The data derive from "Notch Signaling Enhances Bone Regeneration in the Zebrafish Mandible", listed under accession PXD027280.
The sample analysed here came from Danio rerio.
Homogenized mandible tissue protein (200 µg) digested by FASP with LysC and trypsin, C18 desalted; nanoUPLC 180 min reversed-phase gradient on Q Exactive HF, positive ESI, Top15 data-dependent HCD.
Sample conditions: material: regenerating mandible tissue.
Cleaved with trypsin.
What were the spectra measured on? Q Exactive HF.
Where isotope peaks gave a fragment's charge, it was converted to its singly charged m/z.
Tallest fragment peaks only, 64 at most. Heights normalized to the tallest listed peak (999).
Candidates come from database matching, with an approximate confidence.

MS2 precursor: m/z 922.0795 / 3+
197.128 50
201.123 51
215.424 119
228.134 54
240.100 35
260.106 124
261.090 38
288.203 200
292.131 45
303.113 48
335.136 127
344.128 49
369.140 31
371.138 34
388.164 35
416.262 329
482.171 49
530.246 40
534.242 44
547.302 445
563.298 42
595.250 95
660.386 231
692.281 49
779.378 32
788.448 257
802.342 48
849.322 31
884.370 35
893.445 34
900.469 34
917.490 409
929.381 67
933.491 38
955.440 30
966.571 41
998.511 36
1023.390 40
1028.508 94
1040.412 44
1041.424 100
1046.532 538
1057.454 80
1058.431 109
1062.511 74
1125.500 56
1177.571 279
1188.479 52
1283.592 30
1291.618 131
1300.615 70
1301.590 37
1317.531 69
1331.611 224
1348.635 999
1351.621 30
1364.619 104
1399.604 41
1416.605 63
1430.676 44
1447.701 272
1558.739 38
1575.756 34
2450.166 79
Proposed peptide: YGNM[Oxidation]LNGYQ[Deamidated]MQVGNMEEQLMQLR
Confidence in the match: 30%
Not ruled out: YGNM[Oxidation]LNGYQMQVGNMEEQLMQLR with an M+1 precursor (30%); YGNM[Oxidation]LN[Deamidated]GYQMQVGNMEEQLMQLR (25%); YGNM[Oxidation]LNGYQMQ[Deamidated]VGNMEEQLMQLR (15%)
Protein's organism: Danio rerio
Observed mass: 2763.217 Da
Explained peaks (first sequence): {"288.203": "y2", "416.262": "y3", "547.302": "y4", "660.386": "y5", "788.448": "y6", "917.490": "y7", "1046.532": "y8", "1177.571": "y9", "1291.618": "y10", "1348.635": "y11", "1447.701": "y12", "1575.756": "y13", "335.136": "b3", "482.171": "b4", "595.250": "b5", "929.381": "b8", "1058.431": "b9", "1317.531": "b11", "1416.605": "b12", "900.469": "y7-NH3", "1028.508": "y8-H2O", "1331.611": "y11-NH3", "1430.676": "y12-NH3", "1558.739": "y13-NH3", "779.378": "y13-H2O++", "692.281": "b6-NH3", "1040.412": "b9-H2O", "228.134": "internal LN", "260.106": "internal MQ", "261.090": "internal Q[Deamidated]M", "303.113": "internal GNM"}